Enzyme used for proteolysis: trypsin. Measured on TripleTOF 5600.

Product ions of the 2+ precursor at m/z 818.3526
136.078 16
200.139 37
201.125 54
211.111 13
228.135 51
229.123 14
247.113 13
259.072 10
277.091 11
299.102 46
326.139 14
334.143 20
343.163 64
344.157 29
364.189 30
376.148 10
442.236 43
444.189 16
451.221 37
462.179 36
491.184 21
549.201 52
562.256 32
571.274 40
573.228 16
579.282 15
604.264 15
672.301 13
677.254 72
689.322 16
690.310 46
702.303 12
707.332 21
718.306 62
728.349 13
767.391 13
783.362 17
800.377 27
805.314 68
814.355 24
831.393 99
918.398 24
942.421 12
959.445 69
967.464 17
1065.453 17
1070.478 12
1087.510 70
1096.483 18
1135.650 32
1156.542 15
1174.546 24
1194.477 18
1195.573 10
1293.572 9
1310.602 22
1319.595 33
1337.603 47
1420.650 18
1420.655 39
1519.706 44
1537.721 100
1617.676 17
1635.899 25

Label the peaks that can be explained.
136.078 = Y immonium, 200.139 = a2, 201.125 = y2-98, 211.111 = b2-17, 228.135 = b2, 299.102 = y2, 326.139 = b3-17, 343.163 = b3, 344.157 = int(QQS), 364.189 = y3-98, 442.236 = b4, 451.221 = y4-98, 491.184 = int(DVEM(ox)), 549.201 = y4, 571.274 = b5, 579.282 = y5-98, 677.254 = y5, 690.310 = a6, 707.332 = y6-98, 718.306 = b6, 767.391 = b7-64, 805.314 = y6, 814.355 = b7-17, 831.393 = b7, 918.398 = y7, 942.421 = b8-17, 959.445 = b8, 967.464 = y8-98, 1065.453 = y8, 1070.478 = b9-17, 1087.510 = b9, 1096.483 = y9-98, 1156.542 = b10-18, 1174.546 = b10, 1194.477 = y9, 1195.573 = y10-98, 1310.602 = y11-98, 1319.595 = b11-18, 1337.603 = b11, 1420.650 = b12-98

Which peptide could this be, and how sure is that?
NLDVEM(ox)IQQSYT(ph)V [0.99]

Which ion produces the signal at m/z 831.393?
The m/z 831.393 peak is b7, meaning the first 7 residues (NLDVEMI), charge 1+.

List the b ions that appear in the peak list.
b2, b3, b4, b5, b6, b7, b8, b9, b10 and b11.

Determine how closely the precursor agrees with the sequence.
Theoretical m/z = 818.3522, thus error = +0.5 ppm.

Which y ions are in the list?
y2, y4, y5, y6, y7, y8 and y9.